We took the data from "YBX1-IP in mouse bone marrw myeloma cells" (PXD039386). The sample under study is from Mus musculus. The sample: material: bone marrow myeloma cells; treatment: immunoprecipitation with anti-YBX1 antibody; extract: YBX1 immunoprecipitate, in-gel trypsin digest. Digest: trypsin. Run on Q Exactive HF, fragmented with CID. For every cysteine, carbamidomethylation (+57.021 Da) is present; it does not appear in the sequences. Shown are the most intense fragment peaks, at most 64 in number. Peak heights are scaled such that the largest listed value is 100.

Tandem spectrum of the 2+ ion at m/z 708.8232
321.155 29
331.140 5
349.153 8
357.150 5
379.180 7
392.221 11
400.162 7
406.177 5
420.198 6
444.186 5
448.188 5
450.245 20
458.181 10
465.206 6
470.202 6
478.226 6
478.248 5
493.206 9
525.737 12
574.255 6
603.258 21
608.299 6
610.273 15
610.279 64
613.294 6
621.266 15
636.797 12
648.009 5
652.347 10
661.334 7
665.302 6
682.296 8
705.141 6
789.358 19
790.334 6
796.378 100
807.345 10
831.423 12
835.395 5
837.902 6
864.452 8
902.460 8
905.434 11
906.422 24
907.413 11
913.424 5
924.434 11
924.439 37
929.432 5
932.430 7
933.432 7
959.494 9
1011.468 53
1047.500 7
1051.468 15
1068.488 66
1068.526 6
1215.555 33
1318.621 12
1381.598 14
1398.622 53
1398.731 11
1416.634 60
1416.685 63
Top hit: SGGFGSQSVCGAFR
Conf.: firm
Alternative assignments: none
Formula: C59H89N19O20S
Monoisotopic mass: 1415.6252 Da
Precursor error: +4.7 ppm
Share of listed intensity explained: 58%
Backbone bonds with an ion: 9 of 13
Measured neutral mass: 1415.632 Da
Cleavage: one end was not made by the enzyme
Order not fixed by the main ion series: S8-V9, G11-R14
Marked peaks: 450.245 = y4, 610.279 = y5, 796.378 = y7, 924.434 = y8, 1011.468 = y9, 1068.488 = y10, 1215.555 = y11, 636.797 = y12++, 665.302 = y13++, 349.153 = b4, 406.177 = b5, 493.206 = b6, 621.266 = b7, 906.422 = y8-H2O, 907.413 = y8-NH3, 1051.468 = y10-NH3, 525.737 = y10-H2O++, 331.140 = b4-H2O, 603.258 = b7-H2O, 789.358 = b9-H2O, 790.334 = b9-NH3, 321.155 = a4, 1416.634 = p